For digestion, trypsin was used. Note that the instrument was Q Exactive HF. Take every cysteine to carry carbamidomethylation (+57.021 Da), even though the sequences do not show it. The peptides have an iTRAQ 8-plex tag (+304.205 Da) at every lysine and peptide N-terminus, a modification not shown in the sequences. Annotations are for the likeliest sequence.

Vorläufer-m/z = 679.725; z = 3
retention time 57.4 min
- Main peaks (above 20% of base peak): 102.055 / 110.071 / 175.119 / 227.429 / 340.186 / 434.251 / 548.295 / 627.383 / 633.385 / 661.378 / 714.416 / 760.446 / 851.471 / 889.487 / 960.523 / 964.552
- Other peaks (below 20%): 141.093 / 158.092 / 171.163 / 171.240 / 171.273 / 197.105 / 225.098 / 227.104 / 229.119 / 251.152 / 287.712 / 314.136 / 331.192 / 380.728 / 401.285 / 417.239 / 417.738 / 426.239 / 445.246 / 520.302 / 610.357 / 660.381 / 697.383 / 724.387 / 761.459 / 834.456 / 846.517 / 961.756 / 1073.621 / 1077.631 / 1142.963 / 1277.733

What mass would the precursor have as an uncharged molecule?
2036.153 Da, i.e. (m/z − 1.00728) × 3.

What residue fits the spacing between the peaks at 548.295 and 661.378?
It works out to 113.083, which fits leucine or isoleucine (L/I) (residue mass 113.084).

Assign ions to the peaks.
102.055  imm E
110.071  imm H
158.092  y(1)-NH3
175.119  y(1)
225.098  internal HS
227.104  internal PE
229.119  internal VE
314.136  internal SPE
340.186  internal PEL
401.285  y(3)
417.239  y(7)-H2O++
417.738  y(7)-H2O++ iso1
426.239  y(7)++
434.251  b(1)
520.302  a(2)
548.295  b(2)
610.357  y(5)-NH3
627.383  y(5)
633.385  a(3)
661.378  b(3)
697.383  y(6)-NH3
714.416  y(6)
760.446  b(4)
834.456  y(7)-NH3
851.471  y(7)
889.487  b(5)
960.523  b(6)
964.552  y(8)
1073.621  b(7)
1077.631  y(9)
1277.733  y(11)

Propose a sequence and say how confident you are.
1. ENIVEAIIHSPELIR 0.99

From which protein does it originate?
Importin 7 (IPO7, A0A452FYG8), residues 93 to 107 (not unique: other genes encoding it, 2).

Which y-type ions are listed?
y1, y3, y5, y6, y7, y8, y9 and y11.

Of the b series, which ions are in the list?
b1, b2, b3, b4, b5, b6 and b7.

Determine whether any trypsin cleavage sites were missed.
No missed sites.